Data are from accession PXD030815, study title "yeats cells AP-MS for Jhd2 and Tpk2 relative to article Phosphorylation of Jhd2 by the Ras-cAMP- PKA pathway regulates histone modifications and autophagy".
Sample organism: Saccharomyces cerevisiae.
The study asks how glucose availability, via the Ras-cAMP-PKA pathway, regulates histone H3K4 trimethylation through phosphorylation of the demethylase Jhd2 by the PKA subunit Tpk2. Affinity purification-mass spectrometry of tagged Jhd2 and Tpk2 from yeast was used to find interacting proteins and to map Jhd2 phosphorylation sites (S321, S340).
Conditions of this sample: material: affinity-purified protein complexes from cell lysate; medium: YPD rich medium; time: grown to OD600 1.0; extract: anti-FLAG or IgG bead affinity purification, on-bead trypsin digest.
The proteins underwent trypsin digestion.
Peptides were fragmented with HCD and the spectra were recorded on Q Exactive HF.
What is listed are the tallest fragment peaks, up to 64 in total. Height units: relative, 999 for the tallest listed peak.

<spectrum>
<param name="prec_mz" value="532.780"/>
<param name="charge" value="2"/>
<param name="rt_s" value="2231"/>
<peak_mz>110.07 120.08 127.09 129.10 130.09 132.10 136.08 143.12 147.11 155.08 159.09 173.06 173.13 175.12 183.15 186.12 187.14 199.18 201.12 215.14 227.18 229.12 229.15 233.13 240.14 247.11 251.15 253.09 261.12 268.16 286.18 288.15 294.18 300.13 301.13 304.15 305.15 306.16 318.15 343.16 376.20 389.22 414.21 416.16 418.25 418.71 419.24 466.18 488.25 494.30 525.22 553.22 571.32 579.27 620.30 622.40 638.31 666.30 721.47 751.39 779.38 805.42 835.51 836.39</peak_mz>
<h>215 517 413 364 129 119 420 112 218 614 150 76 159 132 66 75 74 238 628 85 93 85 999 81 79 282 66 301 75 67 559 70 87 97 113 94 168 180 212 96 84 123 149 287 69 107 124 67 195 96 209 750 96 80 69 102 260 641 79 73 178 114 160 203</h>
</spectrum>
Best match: DHYHLIGPL - 99%
Chemical formula: C50H73N13O13
Monoisotopic mass: 1063.5451 Da
Bonds covered: 7 of 8
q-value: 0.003
Protein match: Glycogen [starch] synthase isoform 2 (GSY2, P27472)
Taxon: Saccharomyces cerevisiae
Neutral mass: 1063.545 Da
Annotation:
110.07  H immonium
132.10  y1
136.08  Y immonium
229.15  y2
253.09  b2
268.16  y3-H2O
286.18  y3
414.21  int. YHL
416.16  b3
418.71  b7^2
525.22  a4
553.22  b4
638.31  a5
666.30  b5
751.39  a6
779.38  b6